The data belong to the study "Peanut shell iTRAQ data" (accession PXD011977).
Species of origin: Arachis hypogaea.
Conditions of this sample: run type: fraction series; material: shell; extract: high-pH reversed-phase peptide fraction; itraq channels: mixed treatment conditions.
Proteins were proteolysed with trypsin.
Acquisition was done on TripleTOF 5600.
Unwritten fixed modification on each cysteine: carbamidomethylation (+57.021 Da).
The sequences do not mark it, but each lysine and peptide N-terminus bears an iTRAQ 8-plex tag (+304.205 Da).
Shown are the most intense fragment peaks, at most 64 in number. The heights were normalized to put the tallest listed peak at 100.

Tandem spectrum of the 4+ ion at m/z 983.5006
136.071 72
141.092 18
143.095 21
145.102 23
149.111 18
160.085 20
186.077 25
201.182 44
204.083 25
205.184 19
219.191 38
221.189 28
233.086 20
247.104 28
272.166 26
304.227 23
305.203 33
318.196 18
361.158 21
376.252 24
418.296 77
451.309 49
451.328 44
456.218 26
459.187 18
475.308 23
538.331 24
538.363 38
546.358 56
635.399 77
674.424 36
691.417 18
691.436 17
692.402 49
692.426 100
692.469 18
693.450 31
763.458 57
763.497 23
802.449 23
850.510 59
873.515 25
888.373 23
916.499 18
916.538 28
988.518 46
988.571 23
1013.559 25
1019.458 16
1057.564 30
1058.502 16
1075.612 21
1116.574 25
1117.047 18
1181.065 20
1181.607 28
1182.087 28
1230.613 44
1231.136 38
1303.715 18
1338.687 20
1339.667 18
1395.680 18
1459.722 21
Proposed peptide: LQQQADSVEGTVIDRDGDEVTDGGQYSAGPSK (0.90)
Modifications: only the fixed ones | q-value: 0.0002 | Order not shown by the fragments: Q4-A5, S7-D18, T21-G24, P30-K32
Ions assigned: b1 (418.296); internal QQQA (456.218); b2 (546.358); y3 (635.399); b3 (674.424); y4 (692.426); y5 (763.458); y6 (850.510); b5 (873.515); b6 (988.518); y7 (1013.559); b7-H2O (1057.564); b18++ (1116.574); b19++ (1181.065); y9-NH3 (1181.607); b20++ (1230.613); b24++ (1395.680); b25++ (1459.722)